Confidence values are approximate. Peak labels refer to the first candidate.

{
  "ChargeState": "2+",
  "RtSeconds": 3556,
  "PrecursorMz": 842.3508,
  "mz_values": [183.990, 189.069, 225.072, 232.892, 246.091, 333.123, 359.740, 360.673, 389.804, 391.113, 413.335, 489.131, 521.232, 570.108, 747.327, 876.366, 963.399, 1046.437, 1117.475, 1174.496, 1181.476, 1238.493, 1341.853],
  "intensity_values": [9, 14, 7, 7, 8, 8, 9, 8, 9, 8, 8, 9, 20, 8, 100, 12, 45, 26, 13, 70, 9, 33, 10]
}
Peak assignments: 747.327: y7; 1174.496: y12-CH4SO; 963.399: y9; 1238.493: y12; 1046.437: y10-CH4SO; 521.232: y5; 189.069: b2; 1117.475: y11-CH4SO; 876.366: y8; 1181.476: y11; 333.123: b4; 246.091: b3
Top candidate: GMGSLGAM[Oxidation]SEPEGSSDR
ID confidence: almost certain, 99%
Modifications: oxidation on M8 | Monoisotopic mass: 1682.6876 Da | Error: -0.3 ppm | Intensity explained: 79% | Protein match: Inosine-5'-monophosphate dehydrogenase (guaB, Q8KCW4) | Neutral mass: 1682.687 Da | Residues the ladder does not order: G1-M2, A7-M8, P11-E12, G13-R17

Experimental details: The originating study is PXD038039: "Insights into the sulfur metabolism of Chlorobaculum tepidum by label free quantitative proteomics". Sample species: Chlorobaculum tepidum TLS. Sample conditions: material: whole cell lysate; time: 40 hours post incubation. enzyme=trypsin. The method of fragmentation was HCD.